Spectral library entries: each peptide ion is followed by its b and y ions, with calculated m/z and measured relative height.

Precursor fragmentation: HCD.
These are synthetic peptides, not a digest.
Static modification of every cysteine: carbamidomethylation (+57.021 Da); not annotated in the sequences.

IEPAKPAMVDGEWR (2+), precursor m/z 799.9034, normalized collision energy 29
-----
175.119: 2 = y1
243.134: 10 = b2
340.187: 3 = b3
361.198: 9 = y2
411.224: 1 = b4
530.748: 4 = y9++
547.262: 12 = y4
594.795: 18 = y10++
630.314: 1 = y11++
662.289: 1 = y5
678.840: 75 = y12++
743.361: 5 = y13++
761.358: 1 = y6
892.398: 1 = y7
963.435: 3 = y8
1052.544: 1 = b10
1060.488: 100 = y9
1188.583: 6 = y10
1259.620: 2 = y11
1356.673: 11 = y12
-----

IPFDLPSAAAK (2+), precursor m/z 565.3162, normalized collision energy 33
-----
147.113: 10 = y1
211.144: 13 = b2
218.150: 6 = y2
272.658: 1 = y6++
289.187: 7 = y3
329.200: 1 = y7++
358.213: 2 = b3
360.224: 4 = y4
447.256: 3 = y5
460.248: 1 = y9++
473.239: 20 = b4
508.774: 100 = y10++
544.309: 77 = y6
586.324: 3 = b5
657.393: 26 = y7
770.408: 1 = b7
772.420: 60 = y8
841.445: 1 = b8
912.483: 1 = b9
919.488: 53 = y9
1016.541: 14 = y10
-----

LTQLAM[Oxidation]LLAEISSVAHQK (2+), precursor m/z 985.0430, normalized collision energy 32
-----
343.198: 15 = b3
412.230: 23 = y3
483.267: 33 = y4
669.368: 23 = y6
674.354: 24 = b6
756.400: 35 = y7
787.438: 30 = b7
869.484: 49 = y8
928.501: 17 = y17++
998.527: 52 = y9
1069.564: 100 = y10
1182.648: 76 = y11
1295.732: 34 = y12
1442.767: 27 = y13
1513.804: 33 = y14
-----

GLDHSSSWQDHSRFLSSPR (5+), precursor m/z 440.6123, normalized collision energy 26
-----
171.113: 22 = b2
175.119: 9 = y1
359.204: 4 = y3
362.865: 29 = y9+++
431.748: 3 = y7++
446.236: 18 = y4
505.920: 24 = y12+++
534.931: 30 = y13+++
543.794: 64 = y9++
559.320: 3 = y5
563.941: 29 = y14+++
592.952: 100 = y15+++
601.307: 97 = y10++
665.337: 73 = y11++
706.388: 4 = y6
758.376: 18 = y12++
801.892: 19 = y13++
-----

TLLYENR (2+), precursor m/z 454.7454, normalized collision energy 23
-----
175.119: 2 = y1
215.139: 58 = b2
289.162: 4 = y2
328.223: 11 = b3
347.680: 11 = y5++
404.222: 5 = y6++
418.204: 12 = y3
491.286: 1 = b4
581.268: 48 = y4
694.352: 100 = y5
807.436: 2 = y6
-----

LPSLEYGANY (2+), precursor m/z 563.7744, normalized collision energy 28
-----
182.081: 100 = y1
211.144: 6 = b2
296.124: 23 = y2
298.176: 8 = b3
540.303: 27 = b5
760.388: 52 = b7
831.425: 36 = b8
945.468: 37 = b9
-----

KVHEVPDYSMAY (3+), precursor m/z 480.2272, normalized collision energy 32
-----
182.081: 100 = y1
253.118: 17 = y2
365.230: 4 = b3
403.214: 7 = b7++
484.745: 13 = b8++
494.272: 6 = b4
528.261: 17 = b9++
593.341: 25 = b5
805.420: 10 = b7
968.484: 6 = b8
1055.516: 19 = b9
-----

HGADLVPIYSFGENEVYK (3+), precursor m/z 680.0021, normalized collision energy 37
-----
147.113: 7 = y1
195.088: 8 = b2
266.125: 2 = b3
297.156: 2 = b6++
310.176: 15 = y2
345.682: 8 = b7++
381.152: 19 = b4
409.245: 7 = y3
494.236: 38 = b5
593.304: 100 = b6
618.283: 2 = y10++
652.330: 8 = y5
690.357: 4 = b7
781.373: 2 = y6
803.441: 17 = b8
838.394: 21 = y7
985.463: 9 = y8
1072.495: 14 = y9
1235.558: 10 = y10
-----

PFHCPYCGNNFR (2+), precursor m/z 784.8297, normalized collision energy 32
-----
175.119: 3 = y1
382.187: 19 = b3
514.224: 6 = y8++
542.218: 4 = b4
594.240: 5 = y9++
607.295: 5 = y5
662.769: 21 = y10++
930.389: 3 = y7
1027.441: 100 = y8
1187.472: 43 = y9
-----

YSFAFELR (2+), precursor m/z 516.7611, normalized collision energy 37
-----
175.119: 46 = y1
251.103: 33 = b2
282.661: 2 = y4++
288.203: 88 = y2
318.179: 1 = y5++
398.171: 2 = b3
417.246: 20 = y3
469.208: 1 = b4
564.314: 75 = y4
635.351: 100 = y5
782.420: 92 = y6
869.452: 78 = y7
-----

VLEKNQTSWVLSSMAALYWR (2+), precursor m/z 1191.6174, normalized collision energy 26
-----
175.119: 45 = y1
361.198: 23 = y2
524.262: 67 = y3
584.340: 28 = b5
637.346: 29 = y4
708.383: 51 = y5
712.399: 26 = b6
779.420: 14 = y6
813.446: 17 = b7
997.492: 24 = y8
1021.020: 77 = y17++
1084.524: 89 = y9
1085.541: 94 = y18++
1086.558: 29 = b9
1185.626: 49 = b10
1197.609: 100 = y10
1296.677: 27 = y11
1482.756: 23 = y12
1569.788: 25 = y13
-----